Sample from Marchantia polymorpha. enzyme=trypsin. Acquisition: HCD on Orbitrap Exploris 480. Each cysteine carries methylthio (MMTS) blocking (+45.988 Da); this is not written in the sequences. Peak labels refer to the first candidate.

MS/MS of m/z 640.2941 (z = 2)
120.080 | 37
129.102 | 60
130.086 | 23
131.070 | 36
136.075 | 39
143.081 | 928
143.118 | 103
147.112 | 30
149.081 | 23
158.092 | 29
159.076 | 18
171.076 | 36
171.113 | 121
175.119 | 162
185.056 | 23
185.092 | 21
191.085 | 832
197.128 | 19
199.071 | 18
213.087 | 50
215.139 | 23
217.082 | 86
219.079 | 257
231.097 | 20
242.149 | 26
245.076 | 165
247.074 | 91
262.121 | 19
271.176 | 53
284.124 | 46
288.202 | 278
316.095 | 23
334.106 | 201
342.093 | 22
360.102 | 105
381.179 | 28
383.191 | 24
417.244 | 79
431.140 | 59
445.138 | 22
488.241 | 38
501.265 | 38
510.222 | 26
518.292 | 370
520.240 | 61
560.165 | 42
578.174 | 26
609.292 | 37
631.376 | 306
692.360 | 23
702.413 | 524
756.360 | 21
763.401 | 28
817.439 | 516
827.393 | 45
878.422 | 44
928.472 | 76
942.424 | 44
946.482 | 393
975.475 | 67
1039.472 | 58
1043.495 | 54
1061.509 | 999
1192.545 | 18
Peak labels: 158.09 [y1-NH3+], 175.12 [y1+], 191.09 [a2+], 197.13 [internal IT-H2O], 213.09 [internal TE-H2O], 215.14 [internal IT], 217.08 [internal DE-CO], 219.08 [b2+], 231.10 [internal TE], 245.08 [internal DE], 247.07 [internal MD], 271.18 [y2-NH3+], 288.20 [y2+], 316.10 [b3-H2O+], 334.11 [b3+], 342.09 [internal DED-H2O], 360.10 [internal DED], 417.24 [y3+], 431.14 [internal DEDA], 445.14 [b4-H2O+], 501.27 [y4-NH3+], 518.29 [y4+], 560.17 [b5-H2O+], 578.17 [b5+], 631.38 [y5+], 702.41 [y6+], 817.44 [y7+], 928.47 [y8-H2O+], 946.48 [y8+], 1043.50 [y9-H2O+], 1061.51 [y9+], 1192.55 [y10+]
Proposed peptide: SMDEDAITEIR
Estimated probability: 99%
Modified residues: none
Chemical formula: C51H86N14O22S
Theoretical neutral mass: 1278.5762 Da
Precursor error: -2.0 ppm
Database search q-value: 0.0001
Residues the ladder does not order: none